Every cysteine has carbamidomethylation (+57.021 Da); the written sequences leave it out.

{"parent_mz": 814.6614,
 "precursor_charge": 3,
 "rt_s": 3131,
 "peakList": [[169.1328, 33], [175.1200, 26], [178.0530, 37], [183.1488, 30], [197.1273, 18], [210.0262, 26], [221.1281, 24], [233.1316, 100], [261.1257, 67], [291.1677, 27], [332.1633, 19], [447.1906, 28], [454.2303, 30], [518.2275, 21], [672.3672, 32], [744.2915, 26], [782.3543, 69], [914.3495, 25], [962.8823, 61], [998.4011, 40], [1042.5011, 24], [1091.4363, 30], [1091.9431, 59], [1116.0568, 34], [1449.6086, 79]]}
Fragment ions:
  291.1677 y3 +GSK
  454.2303 y4 +Y
  1449.6086 y13
  914.3495 y16(2+) +PQD[+37.9469]
  962.8823 y17(2+) +P
  998.4011 y18(2+) +A
  1091.4363 y20(2+) +AD
  261.1257 b2 +M[+15.9949]L
  332.1633 b3 +A
  447.1906 b4 +D
  518.2275 b5 +A
  197.1273 b2-CH4SO
  233.1316 a2
  1091.9431 y20(2+)+i
What it could be:
* M[+15.9949]LADAPPQDPSCCSGALYYGSK plus a calcium ion in place of two protons (+37.947 Da), site not determined (confidence 40%)
Neutral mass: 2440.962 Da

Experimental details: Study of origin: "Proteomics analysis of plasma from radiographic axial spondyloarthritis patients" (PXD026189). Taxon: Homo sapiens. Sample details: material: depleted plasma; time: baseline; treatment: none (pre-treatment); clinical group: axial spondyloarthritis, non-responder. Protein digestion was performed with trypsin. Source instrument: Q Exactive HF.